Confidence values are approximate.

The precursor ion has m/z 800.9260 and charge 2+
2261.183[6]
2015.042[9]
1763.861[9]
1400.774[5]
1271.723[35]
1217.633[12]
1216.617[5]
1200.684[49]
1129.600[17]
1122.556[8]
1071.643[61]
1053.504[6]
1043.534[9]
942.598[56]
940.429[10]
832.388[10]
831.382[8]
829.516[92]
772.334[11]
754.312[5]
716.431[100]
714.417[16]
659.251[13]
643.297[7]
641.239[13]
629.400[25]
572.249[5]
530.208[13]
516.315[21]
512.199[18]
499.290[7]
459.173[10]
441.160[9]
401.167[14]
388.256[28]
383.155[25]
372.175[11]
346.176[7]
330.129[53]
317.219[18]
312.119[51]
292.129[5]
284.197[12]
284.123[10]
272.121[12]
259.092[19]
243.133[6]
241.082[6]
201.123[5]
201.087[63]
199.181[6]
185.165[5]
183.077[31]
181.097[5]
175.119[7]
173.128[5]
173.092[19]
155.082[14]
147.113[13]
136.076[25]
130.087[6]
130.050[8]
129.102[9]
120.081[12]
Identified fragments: y(1) (147.113), y(3) (317.219), y(4) (388.256), y(5) (516.315), y(6) (629.400), y(7) (716.431), y(8) (829.516), y(9) (942.598), y(10) (1071.643), y(11) (1200.684), y(12) (1271.723), y(13) (1400.774), b(2) (201.087), b(3) (330.129), b(4) (401.167), b(5) (530.208), b(6) (659.251), b(7) (772.334), y(1)-H2O (129.102), y(1)-NH3 (130.087), y(5)-NH3 (499.290), b(2)-H2O (183.077), b(3)-H2O (312.119), b(4)-H2O (383.155), b(5)-H2O (512.199), b(6)-H2O (641.239), a(2) (173.092), internal-LS-CO (173.128), internal-LS (201.123), internal-EE-H2O (241.082), internal-EL (243.133), internal-EE (259.092), internal-EEL (372.175), internal-EAEE (459.173)
First choice: EAEAEELLSLQAGLK
Probability correct: 0.99
PTMs: none; Chemical formula: C69H117N17O26; Calculated mass: 1599.8356 Da; Precursor mass error: +1.2 ppm; Matched intensity: 76%; Bonds covered: 12 of 14; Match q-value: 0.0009; From protein: Protein ELC (ELC, Q9LHG8); Location: 247-261; Neutral mass: 1599.837 Da

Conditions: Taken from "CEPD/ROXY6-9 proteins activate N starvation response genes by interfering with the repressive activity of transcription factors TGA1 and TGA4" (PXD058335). Source organism: Arabidopsis thaliana. Recorded for this sample: strain: Col-0; material: root; treatment: biotin 150 µM, 1 h; extract: streptavidin pull-down of biotinylated proteins. Proteins were digested with trypsin. Spectra were acquired on Q Exactive HF. Fragments with a clear isotope pattern were recalculated as singly charged ions.